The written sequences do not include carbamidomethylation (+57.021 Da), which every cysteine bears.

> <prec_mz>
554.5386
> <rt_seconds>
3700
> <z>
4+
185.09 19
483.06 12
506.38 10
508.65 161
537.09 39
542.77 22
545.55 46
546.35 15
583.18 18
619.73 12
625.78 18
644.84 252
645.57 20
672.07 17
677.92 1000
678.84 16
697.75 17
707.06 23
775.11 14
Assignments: 677.92 y(19)+++, 644.84 y(18)+++
Proposed peptides:
1) AIVGQNAFSHESGIHQDGVLK(+8) 70%

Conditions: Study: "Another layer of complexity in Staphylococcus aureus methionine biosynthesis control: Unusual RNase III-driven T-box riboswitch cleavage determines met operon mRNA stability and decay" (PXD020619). Origin (species): Staphylococcus aureus subsp. aureus str. Newman. The protease used was trypsin. The fragmentation method was CID. Fragment masses are of low resolution, good to about 0.5 m/z.